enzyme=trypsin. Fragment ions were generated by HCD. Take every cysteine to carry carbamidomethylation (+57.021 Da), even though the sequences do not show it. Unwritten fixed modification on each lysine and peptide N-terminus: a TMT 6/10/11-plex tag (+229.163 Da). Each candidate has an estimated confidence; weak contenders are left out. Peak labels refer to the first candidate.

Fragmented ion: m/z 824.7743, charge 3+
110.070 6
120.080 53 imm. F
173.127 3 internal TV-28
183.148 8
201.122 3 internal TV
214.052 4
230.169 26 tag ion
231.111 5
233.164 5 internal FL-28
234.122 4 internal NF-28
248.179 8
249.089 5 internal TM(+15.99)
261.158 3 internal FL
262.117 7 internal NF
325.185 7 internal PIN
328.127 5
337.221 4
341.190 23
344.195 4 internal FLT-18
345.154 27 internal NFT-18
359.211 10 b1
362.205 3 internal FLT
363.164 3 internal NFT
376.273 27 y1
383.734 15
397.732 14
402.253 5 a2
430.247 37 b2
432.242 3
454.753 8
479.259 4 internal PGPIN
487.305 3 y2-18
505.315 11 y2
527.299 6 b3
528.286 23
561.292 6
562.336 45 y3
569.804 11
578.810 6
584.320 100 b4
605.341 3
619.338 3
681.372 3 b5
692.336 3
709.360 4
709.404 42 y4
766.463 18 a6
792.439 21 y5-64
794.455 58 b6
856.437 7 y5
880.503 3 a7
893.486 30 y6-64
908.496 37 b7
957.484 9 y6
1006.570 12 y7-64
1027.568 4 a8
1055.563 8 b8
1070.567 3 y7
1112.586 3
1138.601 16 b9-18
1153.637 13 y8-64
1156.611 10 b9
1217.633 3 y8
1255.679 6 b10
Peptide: EAPGPINFTVFLTM(+15.99)FGEK [99%]
Modified residues: oxidation on M14
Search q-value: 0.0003